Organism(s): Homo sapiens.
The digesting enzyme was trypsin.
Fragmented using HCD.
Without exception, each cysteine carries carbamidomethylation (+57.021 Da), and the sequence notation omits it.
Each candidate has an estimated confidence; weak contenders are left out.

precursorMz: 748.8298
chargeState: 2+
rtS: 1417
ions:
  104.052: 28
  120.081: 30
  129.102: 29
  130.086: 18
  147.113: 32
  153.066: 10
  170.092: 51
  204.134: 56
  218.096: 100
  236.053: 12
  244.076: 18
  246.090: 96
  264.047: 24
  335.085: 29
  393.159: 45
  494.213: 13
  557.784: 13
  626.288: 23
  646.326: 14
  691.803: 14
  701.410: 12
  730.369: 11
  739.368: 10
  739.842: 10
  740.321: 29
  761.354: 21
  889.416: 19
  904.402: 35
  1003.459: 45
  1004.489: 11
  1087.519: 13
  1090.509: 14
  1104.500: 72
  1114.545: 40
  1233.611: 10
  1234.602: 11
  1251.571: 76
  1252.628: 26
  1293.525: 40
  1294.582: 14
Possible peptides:
1) NMFTNQDRNGDGK (0.99)
Mods: none | Chemical formula: C59H93N21O23S | Monoisotopic mass: 1495.6474 Da | Matched intensity: 67% | Precursor neutral mass: 1495.645 Da
Ions assigned: 147.11 y1, 204.13 y2, 646.33 y6, 761.35 y7, 889.42 y8, 1003.46 y9, 1104.50 y10, 1251.57 y11, 626.29 y11(2+), 691.80 y12(2+), 246.09 b2, 393.16 b3, 1293.53 b11, 129.10 y1-H2O, 130.09 y1-NH3, 218.10 a2, 740.32 precursor-NH3(2+), 104.05 M immonium, 120.08 F immonium